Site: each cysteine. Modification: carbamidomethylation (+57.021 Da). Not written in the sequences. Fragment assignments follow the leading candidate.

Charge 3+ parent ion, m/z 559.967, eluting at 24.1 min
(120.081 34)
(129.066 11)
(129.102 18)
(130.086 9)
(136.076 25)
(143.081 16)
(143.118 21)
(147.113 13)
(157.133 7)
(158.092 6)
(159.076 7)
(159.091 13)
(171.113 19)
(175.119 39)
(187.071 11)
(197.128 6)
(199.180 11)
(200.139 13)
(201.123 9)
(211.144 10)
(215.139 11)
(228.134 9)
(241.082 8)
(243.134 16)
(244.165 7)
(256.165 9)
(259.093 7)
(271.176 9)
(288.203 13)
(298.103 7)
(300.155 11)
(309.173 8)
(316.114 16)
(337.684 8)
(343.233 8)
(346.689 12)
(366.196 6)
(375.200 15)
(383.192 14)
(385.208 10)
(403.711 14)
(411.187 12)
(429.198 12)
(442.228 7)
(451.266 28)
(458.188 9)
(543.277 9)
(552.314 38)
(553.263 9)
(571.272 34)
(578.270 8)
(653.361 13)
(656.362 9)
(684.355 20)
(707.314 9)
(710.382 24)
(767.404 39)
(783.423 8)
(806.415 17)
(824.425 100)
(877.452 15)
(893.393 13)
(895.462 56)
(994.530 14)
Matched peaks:
- 175.119: y1 +R
- 288.203: y2 +I
- 451.266: y3 +Y
- 552.314: y4 +T
- 653.361: y5 +T
- 710.382: y6 +G
- 767.404: y7 +G
- 824.425: y8 +G
- 895.462: y9 +A
- 994.530: y10 +V
- 143.081: b2 +AA
- 256.165: b3 +I
- 385.208: b4 +E
- 571.272: b6 +EG
- 684.355: b7 +I
- 783.423: b8 +V
- 158.092: y1-NH3
- 271.176: y2-NH3
- 346.689: y6-H2O²⁺
- 375.200: y7-H2O²⁺
- 806.415: y8-H2O
- 403.711: y8-H2O²⁺
- 877.452: y9-H2O
- 553.263: b6-H2O
- 543.277: a6
- 656.362: a7
- 129.066: int. AG
- 143.118: int. GI-CO
- 159.076: int. GT
- 171.113: int. GI
- 187.071: int. EG
- 215.139: int. IE-CO
- 228.134: int. VAG
- 241.082: int. EE-H2O
- 243.134: int. IE
- 259.093: int. EE
- 298.103: int. EEG-H2O
- 300.155: int. EGI
- 316.114: int. EEG
- 429.198: int. IEEG
- 136.076: imm. Y
Sequence: AAIEEGIVAGGGTTYIR 0.99
Molecular formula: C73H120N20O25 | Explained intensity: 75% | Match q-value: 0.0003 | Observed mass: 1676.879 Da | Order not shown by the fragments: E5-G6

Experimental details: The sample was digested using trypsin. Spectra were acquired by HCD fragmentation; the instrument was Q Exactive.